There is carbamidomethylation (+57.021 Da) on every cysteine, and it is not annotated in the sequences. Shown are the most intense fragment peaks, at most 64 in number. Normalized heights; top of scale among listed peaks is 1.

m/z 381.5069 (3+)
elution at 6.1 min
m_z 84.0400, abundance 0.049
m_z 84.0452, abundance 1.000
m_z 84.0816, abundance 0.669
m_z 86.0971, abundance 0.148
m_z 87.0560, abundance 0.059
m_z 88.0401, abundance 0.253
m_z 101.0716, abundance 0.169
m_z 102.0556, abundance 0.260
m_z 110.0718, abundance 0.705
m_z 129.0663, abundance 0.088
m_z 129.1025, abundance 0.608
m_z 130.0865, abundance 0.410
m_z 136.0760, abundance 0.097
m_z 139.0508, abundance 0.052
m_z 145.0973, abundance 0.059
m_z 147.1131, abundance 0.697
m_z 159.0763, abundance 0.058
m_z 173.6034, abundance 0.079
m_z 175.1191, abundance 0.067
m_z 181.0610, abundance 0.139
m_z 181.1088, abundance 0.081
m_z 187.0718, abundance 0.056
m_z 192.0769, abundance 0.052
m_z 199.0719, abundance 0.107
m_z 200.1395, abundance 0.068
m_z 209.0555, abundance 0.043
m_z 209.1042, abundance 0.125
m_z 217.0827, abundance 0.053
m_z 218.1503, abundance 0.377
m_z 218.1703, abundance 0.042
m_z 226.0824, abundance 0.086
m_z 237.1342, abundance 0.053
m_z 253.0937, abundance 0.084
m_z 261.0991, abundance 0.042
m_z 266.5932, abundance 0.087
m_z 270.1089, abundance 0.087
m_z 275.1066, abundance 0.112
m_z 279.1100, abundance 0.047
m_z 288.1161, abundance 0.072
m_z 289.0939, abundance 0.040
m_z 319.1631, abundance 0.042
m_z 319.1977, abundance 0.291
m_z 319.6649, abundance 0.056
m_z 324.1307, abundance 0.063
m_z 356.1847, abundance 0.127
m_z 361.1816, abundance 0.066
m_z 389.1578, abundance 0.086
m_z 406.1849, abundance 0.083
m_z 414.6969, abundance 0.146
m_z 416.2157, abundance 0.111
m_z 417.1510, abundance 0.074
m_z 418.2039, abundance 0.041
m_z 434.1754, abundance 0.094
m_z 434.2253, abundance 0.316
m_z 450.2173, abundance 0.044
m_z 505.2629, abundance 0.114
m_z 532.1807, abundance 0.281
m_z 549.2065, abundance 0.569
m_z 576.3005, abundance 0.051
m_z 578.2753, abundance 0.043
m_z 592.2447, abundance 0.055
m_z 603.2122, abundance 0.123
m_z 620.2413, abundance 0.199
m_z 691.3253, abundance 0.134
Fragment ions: y1 +K = 147.1131, y2 +A = 218.1503, y3 +T = 319.1977, y4 +D = 434.2253, y5 +A = 505.2629, y6 +A = 576.3005, y7 +D = 691.3253, y8²⁺ +H = 414.6969, y9²⁺ +A = 450.2173, y1-H2O = 129.1025, y1-NH3 = 130.0865, y2-H2O = 200.1395, y4-H2O = 416.2157, y4-NH3²⁺ = 209.1042, y8-NH3²⁺ = 406.1849, b2-H2O = 226.0824, b4-H2O = 434.1754, b5-H2O = 549.2065, b5-H2O²⁺ = 275.1066, b6-H2O = 620.2413, a1 = 102.0556, internal DA-CO = 159.0763, internal DA = 187.0718, internal DT-H2O = 199.0719, internal DT = 217.0827, internal HD = 253.0937, internal AHD = 324.1307, imm(E-H2O) = 84.0452, imm(K-NH3) = 84.0816, imm(N) = 87.0560, imm(D) = 88.0401, imm(H) = 110.0718
Putative peptide: ENAHDAADTAK - 99%
Modified residues: none; Chemical formula: C45H71N15O20; Calculated mass: 1141.5000 Da; Precursor error: -1.0 ppm; Bond coverage: 9 of 10

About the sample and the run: Proteolysis was carried out with trypsin. Fragmentation used: HCD.